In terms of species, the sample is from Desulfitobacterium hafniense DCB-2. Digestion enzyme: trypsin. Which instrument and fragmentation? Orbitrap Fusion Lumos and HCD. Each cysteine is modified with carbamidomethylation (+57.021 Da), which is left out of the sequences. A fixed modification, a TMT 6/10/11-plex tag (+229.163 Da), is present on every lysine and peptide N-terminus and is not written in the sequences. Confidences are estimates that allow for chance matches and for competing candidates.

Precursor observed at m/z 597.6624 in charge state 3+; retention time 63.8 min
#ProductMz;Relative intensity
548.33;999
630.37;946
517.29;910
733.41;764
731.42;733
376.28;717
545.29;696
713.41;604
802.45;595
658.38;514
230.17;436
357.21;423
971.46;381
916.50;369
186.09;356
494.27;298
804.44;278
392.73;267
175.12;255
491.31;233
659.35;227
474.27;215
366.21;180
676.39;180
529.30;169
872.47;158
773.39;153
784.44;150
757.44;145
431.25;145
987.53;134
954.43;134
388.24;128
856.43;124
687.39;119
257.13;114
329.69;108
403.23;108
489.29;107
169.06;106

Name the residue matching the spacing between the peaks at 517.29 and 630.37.
Taking the difference yields 113.08, in agreement with leucine or isoleucine (L/I), residue mass 113.08.

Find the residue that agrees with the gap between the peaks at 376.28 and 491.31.
It works out to 115.03, which fits aspartate (D) (residue mass 115.03).

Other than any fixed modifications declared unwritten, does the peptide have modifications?
None.

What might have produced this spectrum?
#1 SAELTANAAGQGDK (0.99)

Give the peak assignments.
548.33 (y3); 630.37 (b4); 517.29 (b3); 733.41 (y5); 731.42 (b5); 376.28 (y1); 713.41 (b5-H2O); 802.45 (b6); 658.38 (y4-H2O); 230.17 (tag ion); 916.50 (b7); 186.09 (int AN); 804.44 (y6); 491.31 (y2); 659.35 (y4-NH3); 676.39 (y4); 784.44 (b6-H2O); 987.53 (b8); 388.24 (b2); 257.13 (int ANA); 329.69 (y4-H2O++); 489.29 (a3)

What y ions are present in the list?
y1, y2, y3, y4, y5 and y6.